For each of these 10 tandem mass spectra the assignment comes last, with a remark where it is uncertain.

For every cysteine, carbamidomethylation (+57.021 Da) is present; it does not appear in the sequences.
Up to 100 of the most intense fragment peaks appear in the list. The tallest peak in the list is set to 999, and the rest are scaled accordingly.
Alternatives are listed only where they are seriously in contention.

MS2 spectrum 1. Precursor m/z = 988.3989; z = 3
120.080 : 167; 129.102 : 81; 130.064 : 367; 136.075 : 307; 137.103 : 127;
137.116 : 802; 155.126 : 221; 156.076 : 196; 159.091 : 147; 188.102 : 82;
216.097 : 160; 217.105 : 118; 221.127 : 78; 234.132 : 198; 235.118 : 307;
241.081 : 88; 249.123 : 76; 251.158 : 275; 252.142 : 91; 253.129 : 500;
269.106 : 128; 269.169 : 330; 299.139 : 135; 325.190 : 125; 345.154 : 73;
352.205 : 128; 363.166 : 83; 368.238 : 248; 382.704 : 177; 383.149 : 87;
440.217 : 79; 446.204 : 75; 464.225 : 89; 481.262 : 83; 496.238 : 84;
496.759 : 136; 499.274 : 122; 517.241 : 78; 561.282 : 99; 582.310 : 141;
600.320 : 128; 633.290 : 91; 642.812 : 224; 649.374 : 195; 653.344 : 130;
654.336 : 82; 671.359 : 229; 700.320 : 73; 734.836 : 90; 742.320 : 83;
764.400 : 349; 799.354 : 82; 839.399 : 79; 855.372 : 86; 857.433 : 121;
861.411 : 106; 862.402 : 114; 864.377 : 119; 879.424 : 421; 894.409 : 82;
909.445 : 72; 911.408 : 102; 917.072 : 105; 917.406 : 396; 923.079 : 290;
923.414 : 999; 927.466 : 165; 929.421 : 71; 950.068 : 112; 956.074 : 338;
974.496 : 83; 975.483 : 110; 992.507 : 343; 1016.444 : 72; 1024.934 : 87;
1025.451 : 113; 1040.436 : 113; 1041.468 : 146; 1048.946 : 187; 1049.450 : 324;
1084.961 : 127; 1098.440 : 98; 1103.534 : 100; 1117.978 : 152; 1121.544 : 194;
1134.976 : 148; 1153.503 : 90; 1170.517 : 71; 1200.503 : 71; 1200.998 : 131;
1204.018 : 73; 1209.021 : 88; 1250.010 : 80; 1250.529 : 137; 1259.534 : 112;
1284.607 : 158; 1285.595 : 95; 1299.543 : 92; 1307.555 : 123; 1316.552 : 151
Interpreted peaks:
mz,ion
155.126,y1+ +K[Label:13C(6)15N(2)]
269.169,y2+ +N
368.238,y3+ +V
649.374,y5+ +R[Label:13C(6)15N(4)]D
325.190,y5++
764.400,y6+ +D
382.704,y6++
879.424,y7+ +D
440.217,y7++
992.507,y8+ +I
496.759,y8++
1121.544,y9+ +E
561.282,y9++
1284.607,y10+ +Y
642.812,y10++
700.320,y11++ +D
251.158,b2+ +K[Label:13C(6)15N(2)]N
352.205,b3+ +T
499.274,b4+ +F
600.320,b5+ +T
671.359,b6+ +A
857.433,b7+ +W
137.116,y1-H2O+
252.142,y2-NH3+
861.411,y7-H2O+
862.402,y7-NH3+
974.496,y8-H2O+
975.483,y8-NH3+
1103.534,y9-H2O+
734.836,y12-H3PO4++
799.354,y13-H3PO4++
234.132,b2-NH3+
481.262,b4-H2O+
582.310,b5-H2O+
653.344,b6-H2O+
654.336,b6-NH3+
1170.517,b10-H3PO4+
188.102,NT-CO internal
216.097,NT internal
221.127,TF-CO internal
249.123,TF internal
345.154,NTF-H2O internal
363.166,NTF internal
496.238,DR[Label:13C(6)15N(4)]DV internal
120.080,imm(F)
136.075,imm(Y)
159.091,imm(W)
1285.595,y10+ M+1
Candidate sequences: {"K[Label:13C(6)15N(2)]NTFTAWS[Phospho]DEES[Phospho]DYEIDDR[Label:13C(6)15N(4)]DVNK[Label:13C(6)15N(2)]": "99%"}

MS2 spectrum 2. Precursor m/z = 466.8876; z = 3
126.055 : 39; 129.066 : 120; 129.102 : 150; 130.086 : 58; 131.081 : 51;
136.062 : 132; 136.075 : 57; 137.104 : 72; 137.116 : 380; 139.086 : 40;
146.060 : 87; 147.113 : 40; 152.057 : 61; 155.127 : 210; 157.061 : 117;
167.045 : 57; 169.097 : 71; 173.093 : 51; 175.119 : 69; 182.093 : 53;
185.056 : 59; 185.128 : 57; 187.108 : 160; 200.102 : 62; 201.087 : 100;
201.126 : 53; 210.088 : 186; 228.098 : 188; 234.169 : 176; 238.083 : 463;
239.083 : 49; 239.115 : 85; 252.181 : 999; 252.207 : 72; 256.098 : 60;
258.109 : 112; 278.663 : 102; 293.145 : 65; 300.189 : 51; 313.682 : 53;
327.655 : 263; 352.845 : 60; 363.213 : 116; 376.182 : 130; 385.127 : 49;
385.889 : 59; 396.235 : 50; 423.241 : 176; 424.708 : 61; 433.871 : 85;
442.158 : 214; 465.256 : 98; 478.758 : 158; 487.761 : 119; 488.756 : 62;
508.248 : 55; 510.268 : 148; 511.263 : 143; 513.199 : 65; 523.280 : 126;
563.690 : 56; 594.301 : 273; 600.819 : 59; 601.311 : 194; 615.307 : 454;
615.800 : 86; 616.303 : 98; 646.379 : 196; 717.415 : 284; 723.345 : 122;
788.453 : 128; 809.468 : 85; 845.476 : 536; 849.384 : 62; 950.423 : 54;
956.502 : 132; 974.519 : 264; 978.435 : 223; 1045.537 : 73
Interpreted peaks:
mz,ion
155.127,y1+ +K[Label:13C(6)15N(2)]
252.181,y2+ +P
510.268,y4+ +EE
646.379,y5+ +K[Label:13C(6)15N(2)]
717.415,y6+ +A
788.453,y7+ +A
845.476,y8+ +G
423.241,y8++
974.519,y9+ +E
487.761,y9++
523.280,y10++ +A
433.871,y12+++ +S[Phospho]S
137.116,y1-H2O+
234.169,y2-H2O+
363.213,y3-H2O+
956.502,y9-H2O+
478.758,y9-H2O++
601.311,y12-H3PO4++
169.097,b2-H3PO4+
239.083,a2+
200.102,GAA internal
258.109,AEG internal
Candidate sequences: {"VS[Phospho]SAEGAAK[Label:13C(6)15N(2)]EEPK[Label:13C(6)15N(2)]": "50%", "VSS[Phospho]AEGAAK[Label:13C(6)15N(2)]EEPK[Label:13C(6)15N(2)]": "45%"}

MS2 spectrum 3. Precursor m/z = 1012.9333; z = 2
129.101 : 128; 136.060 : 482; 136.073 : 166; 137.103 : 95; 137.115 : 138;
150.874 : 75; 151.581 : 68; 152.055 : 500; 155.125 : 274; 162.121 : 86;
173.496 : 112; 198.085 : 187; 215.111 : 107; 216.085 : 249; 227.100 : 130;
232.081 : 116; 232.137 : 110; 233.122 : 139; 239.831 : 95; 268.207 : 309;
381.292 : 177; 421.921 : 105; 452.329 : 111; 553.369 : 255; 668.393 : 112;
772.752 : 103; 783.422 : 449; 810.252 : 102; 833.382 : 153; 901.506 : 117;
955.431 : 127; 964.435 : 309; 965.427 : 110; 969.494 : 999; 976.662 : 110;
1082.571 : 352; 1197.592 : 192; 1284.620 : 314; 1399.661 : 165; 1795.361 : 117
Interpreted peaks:
mz,ion
155.125,y1+ +K[Label:13C(6)15N(2)]
268.207,y2+ +I
381.292,y3+ +L
452.329,y4+ +A
553.369,y5+ +T
668.393,y6+ +D
783.422,y7+ +D
969.494,y8+ +W
1082.571,y9+ +I
1197.592,y10+ +D
1284.620,y11+ +S
1399.661,y12+ +D
137.115,y1-H2O+
198.085,b3-H2O+
Candidate sequences: {"GTGQS[Phospho]DDSDIWDDTALIK[Label:13C(6)15N(2)]": "80%", "GT[Phospho]GQSDDSDIWDDTALIK[Label:13C(6)15N(2)]": "20%"}

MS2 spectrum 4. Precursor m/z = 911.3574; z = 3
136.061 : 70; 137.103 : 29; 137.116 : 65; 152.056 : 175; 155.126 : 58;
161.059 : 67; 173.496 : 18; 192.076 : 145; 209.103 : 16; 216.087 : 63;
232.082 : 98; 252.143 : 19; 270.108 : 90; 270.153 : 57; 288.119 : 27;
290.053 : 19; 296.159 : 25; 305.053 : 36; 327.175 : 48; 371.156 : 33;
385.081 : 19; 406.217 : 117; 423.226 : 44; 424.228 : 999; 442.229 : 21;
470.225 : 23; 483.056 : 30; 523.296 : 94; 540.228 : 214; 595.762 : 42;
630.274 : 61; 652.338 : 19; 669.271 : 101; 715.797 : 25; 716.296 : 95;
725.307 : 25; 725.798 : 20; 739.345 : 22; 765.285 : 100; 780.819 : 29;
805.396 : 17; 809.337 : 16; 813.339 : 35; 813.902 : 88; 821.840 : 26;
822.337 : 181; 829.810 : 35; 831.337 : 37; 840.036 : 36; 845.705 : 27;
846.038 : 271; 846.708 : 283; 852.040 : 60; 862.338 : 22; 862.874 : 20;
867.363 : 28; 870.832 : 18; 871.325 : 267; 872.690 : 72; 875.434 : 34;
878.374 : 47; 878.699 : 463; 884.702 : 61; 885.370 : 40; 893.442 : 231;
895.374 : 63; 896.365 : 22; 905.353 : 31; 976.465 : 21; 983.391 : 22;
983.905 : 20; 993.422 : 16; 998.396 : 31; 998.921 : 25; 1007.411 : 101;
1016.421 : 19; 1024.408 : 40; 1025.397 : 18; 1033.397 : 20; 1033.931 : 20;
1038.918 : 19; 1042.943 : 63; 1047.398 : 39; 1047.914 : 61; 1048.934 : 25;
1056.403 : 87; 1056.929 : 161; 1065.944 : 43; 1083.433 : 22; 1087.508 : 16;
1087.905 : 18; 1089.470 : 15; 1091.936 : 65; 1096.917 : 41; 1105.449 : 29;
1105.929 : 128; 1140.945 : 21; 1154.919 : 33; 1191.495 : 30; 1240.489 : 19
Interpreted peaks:
mz,ion
155.126,y1+ +K[Label:13C(6)15N(2)]
270.153,y2+ +D
327.175,y3+ +G
424.228,y4+ +P
523.296,y5+ +V
652.338,y6+ +E
893.442,y9+ +PGS
1096.917,y19++
296.159,b2+ +R[Label:13C(6)15N(4)]E
540.228,b4+ +ED
669.271,b5+ +E
895.374,b7+ +PE
1024.408,b8+ +E
595.762,b9++ +R[Label:13C(6)15N(4)]
765.285,b12++ +S[Phospho]GD
829.810,b13++ +E
1154.919,b19++
137.116,y1-H2O+
252.143,y2-H2O+
406.217,y4-H2O+
875.434,y9-H2O+
1087.905,y19-H2O++
1105.449,y20-H3PO4++
630.274,b10-H3PO4++
716.296,b12-H3PO4++
780.819,b13-H3PO4++
871.325,b14-H3PO4++
1056.403,b18-H3PO4++
1105.929,b19-H3PO4++
1240.489,b22-H3PO4++
867.363,a7+
878.699,parent-H3PO4+++
905.353,parent-H2O+++
270.108,PGD internal
371.156,PGSE internal
470.225,PGSEV internal
896.365,b7+ M+1
1025.397,b8+ M+1
Candidate sequences: {"R[Label:13C(6)15N(4)]EEDEPEER[Label:13C(6)15N(4)]S[Phospho]GDET[Phospho]PGSEVPGDK[Label:13C(6)15N(2)]": "99%"}

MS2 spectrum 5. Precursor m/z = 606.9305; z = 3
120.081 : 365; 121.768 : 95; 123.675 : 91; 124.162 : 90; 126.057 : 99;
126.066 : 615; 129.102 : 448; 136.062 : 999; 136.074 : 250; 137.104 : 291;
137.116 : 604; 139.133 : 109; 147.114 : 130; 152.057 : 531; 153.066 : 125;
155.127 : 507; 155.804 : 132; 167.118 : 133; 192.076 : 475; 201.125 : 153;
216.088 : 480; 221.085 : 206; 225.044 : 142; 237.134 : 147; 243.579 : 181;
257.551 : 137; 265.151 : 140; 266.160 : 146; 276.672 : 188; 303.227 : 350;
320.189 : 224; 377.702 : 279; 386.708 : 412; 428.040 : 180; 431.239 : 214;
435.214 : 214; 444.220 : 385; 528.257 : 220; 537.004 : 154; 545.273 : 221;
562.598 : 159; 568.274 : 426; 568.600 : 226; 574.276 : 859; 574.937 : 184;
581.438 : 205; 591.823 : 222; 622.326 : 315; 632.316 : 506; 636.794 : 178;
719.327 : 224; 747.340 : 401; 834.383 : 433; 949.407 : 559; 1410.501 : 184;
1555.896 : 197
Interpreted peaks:
mz,ion
155.127,y1+ +K[Label:13C(6)15N(2)]
431.239,y3+ +FE
545.273,y4+ +N
632.316,y5+ +S
747.340,y6+ +D
834.383,y7+ +S
949.407,y8+ +D
303.227,b2+ +R[Label:13C(6)15N(4)]K[Label:13C(6)15N(2)]
137.116,y1-H2O+
266.160,y2-H2O+
528.257,y4-NH3+
386.708,b7-H3PO4++
444.220,b8-H3PO4++
719.327,b13-H3PO4++
574.276,parent-H3PO4+++
120.081,imm(F)
Candidate sequences: {"R[Label:13C(6)15N(4)]K[Label:13C(6)15N(2)]PS[Phospho]TSDDSDSNFEK[Label:13C(6)15N(2)]": "45%", "R[Label:13C(6)15N(4)]K[Label:13C(6)15N(2)]PSTS[Phospho]DDSDSNFEK[Label:13C(6)15N(2)]": "40%", "R[Label:13C(6)15N(4)]K[Label:13C(6)15N(2)]PST[Phospho]SDDSDSNFEK[Label:13C(6)15N(2)]": "15%"}

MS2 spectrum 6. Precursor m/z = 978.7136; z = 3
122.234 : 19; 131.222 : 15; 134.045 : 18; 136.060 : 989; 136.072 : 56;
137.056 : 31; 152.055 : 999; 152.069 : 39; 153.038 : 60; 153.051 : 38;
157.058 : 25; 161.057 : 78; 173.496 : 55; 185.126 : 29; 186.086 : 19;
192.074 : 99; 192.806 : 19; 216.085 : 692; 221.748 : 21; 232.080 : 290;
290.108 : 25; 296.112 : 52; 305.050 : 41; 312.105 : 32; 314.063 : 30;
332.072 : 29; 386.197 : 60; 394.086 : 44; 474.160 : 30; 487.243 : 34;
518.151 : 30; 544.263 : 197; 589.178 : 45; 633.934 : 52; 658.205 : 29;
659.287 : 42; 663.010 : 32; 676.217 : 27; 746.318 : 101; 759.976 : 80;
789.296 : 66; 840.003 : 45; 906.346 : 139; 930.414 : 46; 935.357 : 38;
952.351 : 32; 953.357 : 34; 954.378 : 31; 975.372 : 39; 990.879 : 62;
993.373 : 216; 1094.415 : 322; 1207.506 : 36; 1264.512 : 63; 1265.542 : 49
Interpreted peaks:
mz,ion
185.126,y1+ +R[Label:13C(6)15N(4)]
386.197,y3+ +SN
487.243,y4+ +T
544.263,y5+ +G
659.287,y6+ +D
746.318,y7+ +S
906.346,y8+ +C
993.373,y9+ +S
1094.415,y10+ +T
1207.506,y11+ +I
1264.512,y12+ +G
975.372,y9-H2O+
474.160,b5-H3PO4+
589.178,b6-H3PO4+
676.217,b7-H3PO4+
789.296,b8-H3PO4+
952.351,b9-H3PO4+
136.072,imm(Y)
953.357,b9-H3PO4+ M+1
Candidate sequences: {"ASDS[Phospho]MDSLYSGQSSSSGITSCSDGTSNR[Label:13C(6)15N(4)]": "30%", "AS[Phospho]DSMDSLYSGQSSSSGITSCSDGTSNR[Label:13C(6)15N(4)]": "30%", "ASDSMDS[Phospho]LYSGQSSSSGITSCSDGTSNR[Label:13C(6)15N(4)]": "10%", "ASDSMDSLYSGQSS[Phospho]SSGITSCSDGTSNR[Label:13C(6)15N(4)]": "5%"}

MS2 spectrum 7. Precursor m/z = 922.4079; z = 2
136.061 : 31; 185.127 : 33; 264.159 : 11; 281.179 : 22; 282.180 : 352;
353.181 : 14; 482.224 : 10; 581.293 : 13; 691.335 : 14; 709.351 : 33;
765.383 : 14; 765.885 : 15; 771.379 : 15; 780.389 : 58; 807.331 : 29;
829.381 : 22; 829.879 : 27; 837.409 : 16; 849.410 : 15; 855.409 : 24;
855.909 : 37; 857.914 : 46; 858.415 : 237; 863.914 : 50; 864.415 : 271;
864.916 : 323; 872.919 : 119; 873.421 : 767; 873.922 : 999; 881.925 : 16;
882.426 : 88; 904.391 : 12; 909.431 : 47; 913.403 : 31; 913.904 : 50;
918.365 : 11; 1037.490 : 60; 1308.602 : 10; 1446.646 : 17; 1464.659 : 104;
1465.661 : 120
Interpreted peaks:
mz,ion
185.127,y1+ +R[Label:13C(6)15N(4)]
282.180,y2+ +P
807.331,y7+
829.381,y14++
353.181,b3+ +ADR[Label:13C(6)15N(4)]
482.224,b4+ +E
581.293,b5+ +V
709.351,b6+ +Q
780.389,b7+ +A
909.431,b8+ +E
1037.490,b9+ +Q
1308.602,b12+ +PSS
837.409,y8-H3PO4+
918.365,y8-NH3+
691.335,b6-H2O+
1464.659,b14-H3PO4+
873.421,parent-H3PO4++
913.403,parent-H2O++
913.904,parent-NH3++
829.879,y14++ M+1
873.922,parent-H3PO4++ M+1
1465.661,b14-H3PO4+ M+1
Candidate sequences: {"ADR[Label:13C(6)15N(4)]EVQAEQPSSSS[Phospho]PR[Label:13C(6)15N(4)]": "95%"}

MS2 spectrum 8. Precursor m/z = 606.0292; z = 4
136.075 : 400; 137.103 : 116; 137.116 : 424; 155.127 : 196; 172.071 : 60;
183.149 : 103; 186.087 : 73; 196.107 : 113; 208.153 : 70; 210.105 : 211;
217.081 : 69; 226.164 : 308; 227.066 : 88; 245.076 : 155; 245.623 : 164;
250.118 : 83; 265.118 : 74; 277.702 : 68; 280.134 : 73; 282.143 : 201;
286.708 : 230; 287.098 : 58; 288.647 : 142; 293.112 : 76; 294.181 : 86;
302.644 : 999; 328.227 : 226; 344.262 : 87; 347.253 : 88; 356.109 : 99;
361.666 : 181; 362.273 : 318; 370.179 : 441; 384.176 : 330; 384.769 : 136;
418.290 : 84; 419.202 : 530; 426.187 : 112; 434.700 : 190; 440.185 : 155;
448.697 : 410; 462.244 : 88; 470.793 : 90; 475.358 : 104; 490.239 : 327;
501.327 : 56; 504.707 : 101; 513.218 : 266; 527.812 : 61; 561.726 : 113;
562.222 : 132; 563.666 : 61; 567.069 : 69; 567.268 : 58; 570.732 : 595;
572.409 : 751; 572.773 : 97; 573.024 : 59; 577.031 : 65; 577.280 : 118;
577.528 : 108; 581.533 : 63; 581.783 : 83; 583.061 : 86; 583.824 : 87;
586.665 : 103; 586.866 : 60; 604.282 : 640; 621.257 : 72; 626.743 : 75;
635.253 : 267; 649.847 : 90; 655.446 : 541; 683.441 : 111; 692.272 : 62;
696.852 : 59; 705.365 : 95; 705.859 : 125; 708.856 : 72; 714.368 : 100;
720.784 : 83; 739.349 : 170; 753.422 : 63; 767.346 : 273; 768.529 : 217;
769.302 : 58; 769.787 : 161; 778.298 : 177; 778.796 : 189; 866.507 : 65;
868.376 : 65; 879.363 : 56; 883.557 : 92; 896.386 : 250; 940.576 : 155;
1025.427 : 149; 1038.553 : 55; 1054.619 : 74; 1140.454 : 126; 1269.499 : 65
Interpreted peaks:
mz,ion
155.127,y1+ +K[Label:13C(6)15N(2)]
226.164,y2+ +A
362.273,y3+ +K[Label:13C(6)15N(2)]
475.358,y4+ +I
572.409,y5+ +P
286.708,y5++
753.422,y6+ +T[Phospho]
866.507,y7+ +I
1038.553,y9+ +GD
282.143,b2+ +R[Label:13C(6)15N(4)]D
419.202,b3+ +H
210.105,b3++
490.239,b4+ +A
245.623,b4++
604.282,b5+ +N
302.644,b5++
767.346,b6+ +Y
384.176,b6++
896.386,b7+ +E
448.697,b7++
1025.427,b8+ +E
513.218,b8++
1140.454,b9+ +D
570.732,b9++
1269.499,b10+ +E
635.253,b10++
692.272,b11++ +N
720.784,b12++ +G
778.298,b13++ +D
137.116,y1-H2O+
208.153,y2-H2O+
344.262,y3-H2O+
655.446,y6-H3PO4+
328.227,y6-H3PO4++
768.529,y7-H3PO4+
384.769,y7-H3PO4++
883.557,y8-H3PO4+
940.576,y9-H3PO4+
470.793,y9-H3PO4++
1054.619,y10-H3PO4+
527.812,y10-H3PO4++
649.847,y12-H3PO4++
714.368,y13-H3PO4++
265.118,b2-NH3+
879.363,b7-NH3+
440.185,b7-NH3++
504.707,b8-NH3++
561.726,b9-H2O++
562.222,b9-NH3++
626.743,b10-NH3++
769.787,b13-NH3++
462.244,a4+
739.349,a6+
581.533,parent-H3PO4++++
172.071,NG internal
186.087,AN internal
217.081,ED-CO internal
227.066,ED-H2O internal
245.076,ED internal
287.098,NGD internal
293.112,YE internal
347.253,PIK[Label:13C(6)15N(2)] internal
418.290,PIK[Label:13C(6)15N(2)]A internal
136.075,imm(Y)
581.783,parent-H3PO4++++ M+1
778.796,b13++ M+1
Candidate sequences: {"R[Label:13C(6)15N(4)]DHANYEEDENGDIT[Phospho]PIK[Label:13C(6)15N(2)]AK[Label:13C(6)15N(2)]": "99%"}

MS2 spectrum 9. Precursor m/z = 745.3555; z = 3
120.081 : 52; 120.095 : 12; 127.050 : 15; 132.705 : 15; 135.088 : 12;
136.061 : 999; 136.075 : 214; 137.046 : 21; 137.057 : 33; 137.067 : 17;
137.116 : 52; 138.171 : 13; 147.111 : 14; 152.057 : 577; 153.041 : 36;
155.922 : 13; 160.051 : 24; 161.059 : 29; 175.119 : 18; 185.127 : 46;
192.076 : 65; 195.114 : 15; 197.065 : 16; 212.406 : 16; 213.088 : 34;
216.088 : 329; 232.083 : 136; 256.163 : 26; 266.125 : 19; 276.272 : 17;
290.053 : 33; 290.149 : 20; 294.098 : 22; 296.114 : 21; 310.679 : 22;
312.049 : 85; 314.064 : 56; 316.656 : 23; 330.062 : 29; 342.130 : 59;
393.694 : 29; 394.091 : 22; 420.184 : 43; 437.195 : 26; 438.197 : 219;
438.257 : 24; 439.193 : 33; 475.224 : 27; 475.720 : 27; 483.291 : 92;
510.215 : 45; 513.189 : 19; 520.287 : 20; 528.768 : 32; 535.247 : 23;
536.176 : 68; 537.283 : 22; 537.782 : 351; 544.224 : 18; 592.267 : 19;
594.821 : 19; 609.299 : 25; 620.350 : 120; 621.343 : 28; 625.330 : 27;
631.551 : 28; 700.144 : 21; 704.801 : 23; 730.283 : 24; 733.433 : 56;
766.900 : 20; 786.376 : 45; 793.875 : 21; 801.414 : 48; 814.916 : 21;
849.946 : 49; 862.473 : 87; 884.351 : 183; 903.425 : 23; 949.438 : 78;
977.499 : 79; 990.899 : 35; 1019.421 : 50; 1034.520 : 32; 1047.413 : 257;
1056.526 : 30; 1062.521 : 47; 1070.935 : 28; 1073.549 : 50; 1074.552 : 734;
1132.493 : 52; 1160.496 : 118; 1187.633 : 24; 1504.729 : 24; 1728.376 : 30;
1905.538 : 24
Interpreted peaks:
mz,ion
185.127,y1+ +R[Label:13C(6)15N(4)]
256.163,y2+ +A
483.291,y4+ +QV
620.350,y5+ +H
310.679,y5++
733.433,y6+ +L
862.473,y7+ +E
977.499,y8+ +D
1074.552,y9+ +P
537.782,y9++
1187.633,y10+ +I
801.414,y14++
849.946,y15++ +P
536.176,b4+
730.283,b6+ +PP
884.351,b8+ +PG
1047.413,b9+ +Y
1160.496,b10+ +I
1056.526,y9-H2O+
528.768,y9-H2O++
438.197,b4-H3PO4+
535.247,b5-H3PO4+
316.656,b6-H3PO4++
786.376,b8-H3PO4+
393.694,b8-H3PO4++
949.438,b9-H3PO4+
475.224,b9-H3PO4++
1062.521,b10-H3PO4+
1019.421,a9+
1132.493,a10+
195.114,PP internal
213.088,PD internal
266.125,HQ internal
342.130,PDE internal
592.267,PDELH internal
625.330,PPPGYI internal
136.075,imm(Y)
439.193,b4-H3PO4+ M+1
475.720,b9-H3PO4++ M+1
621.343,y5+ M+1
Candidate sequences: {"DR[Label:13C(6)15N(4)]SS[Phospho]PPPGYIPDELHQVAR[Label:13C(6)15N(4)]": "80%", "DR[Label:13C(6)15N(4)]S[Phospho]SPPPGYIPDELHQVAR[Label:13C(6)15N(4)]": "20%"}

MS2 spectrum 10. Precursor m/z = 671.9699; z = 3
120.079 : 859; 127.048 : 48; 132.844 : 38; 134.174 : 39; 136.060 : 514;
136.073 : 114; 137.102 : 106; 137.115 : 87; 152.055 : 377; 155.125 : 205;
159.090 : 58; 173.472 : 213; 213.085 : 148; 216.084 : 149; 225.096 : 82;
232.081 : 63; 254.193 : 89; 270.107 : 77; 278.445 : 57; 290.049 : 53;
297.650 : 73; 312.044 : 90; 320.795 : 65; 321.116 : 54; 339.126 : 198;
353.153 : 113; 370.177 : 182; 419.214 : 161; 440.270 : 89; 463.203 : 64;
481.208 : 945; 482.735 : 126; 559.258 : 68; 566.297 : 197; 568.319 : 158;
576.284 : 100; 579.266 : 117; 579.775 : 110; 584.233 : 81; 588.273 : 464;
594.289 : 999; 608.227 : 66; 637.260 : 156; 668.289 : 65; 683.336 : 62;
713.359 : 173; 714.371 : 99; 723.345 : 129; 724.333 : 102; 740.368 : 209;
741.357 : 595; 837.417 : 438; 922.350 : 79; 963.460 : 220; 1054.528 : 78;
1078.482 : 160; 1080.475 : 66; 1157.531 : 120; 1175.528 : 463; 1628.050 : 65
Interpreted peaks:
mz,ion
155.125,y1+ +K[Label:13C(6)15N(2)]
254.193,y2+ +V
440.270,y3+ +W
568.319,y4+ +Q
683.336,y5+ +D
740.368,y6+ +G
837.417,y7+ +P
419.214,y7++
637.260,y11++
225.096,b2+ +HS
353.153,b3+ +Q
481.208,b4+ +Q
594.289,b5+ +L
297.650,b5++
741.357,b6+ +F
137.115,y1-H2O+
963.460,y9-H3PO4+
1078.482,y10-H3PO4+
1175.528,y11-H3PO4+
588.273,y11-H3PO4++
463.203,b4-H2O+
576.284,b5-H2O+
723.345,b6-H2O+
724.333,b6-NH3+
566.297,a5+
713.359,a6+
213.085,PD internal
270.107,PDG internal
584.233,PGDQW internal
120.079,imm(F)
159.090,imm(W)
714.371,a6+ M+1
Candidate sequences: {"HSQQLFPDGS[Phospho]PGDQWVK[Label:13C(6)15N(2)]": "99%"}

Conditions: Species: Homo sapiens. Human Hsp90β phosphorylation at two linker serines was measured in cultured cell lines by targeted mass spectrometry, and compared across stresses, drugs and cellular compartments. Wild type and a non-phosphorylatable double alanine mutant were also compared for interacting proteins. Which instrument? Orbitrap Fusion.